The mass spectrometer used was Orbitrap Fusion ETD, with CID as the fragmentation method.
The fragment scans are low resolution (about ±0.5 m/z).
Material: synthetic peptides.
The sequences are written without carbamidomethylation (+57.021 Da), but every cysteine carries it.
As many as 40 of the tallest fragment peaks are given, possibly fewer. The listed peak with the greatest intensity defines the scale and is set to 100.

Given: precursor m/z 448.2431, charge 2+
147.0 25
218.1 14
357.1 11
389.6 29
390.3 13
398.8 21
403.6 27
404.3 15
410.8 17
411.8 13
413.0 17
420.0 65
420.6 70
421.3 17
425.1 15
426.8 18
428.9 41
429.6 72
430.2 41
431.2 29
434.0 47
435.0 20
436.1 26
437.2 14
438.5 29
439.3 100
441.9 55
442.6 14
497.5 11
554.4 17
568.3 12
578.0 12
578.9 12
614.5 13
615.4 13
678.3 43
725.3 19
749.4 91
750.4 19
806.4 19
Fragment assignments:
mz,ion
147.0,y2+
218.1,y3+
398.8,y8++
421.3,b4+
439.3,precursor-H2O++
678.3,b6+
725.3,y7+
749.4,b7+
750.4,b7+ isotope
806.4,b8+
Top hit: VALHWAAGA
Confidence: 99%
Modifications: none; Formula: C42H62N12O10; Monoisotopic mass: 894.4712 Da; Mass error: +0.5 ppm; Bonds covered: 6 of 8; Observed mass: 894.472 Da; Peptide ends: one end was not made by the enzyme; Residues whose order the peaks leave open: L3-H4, W5-A6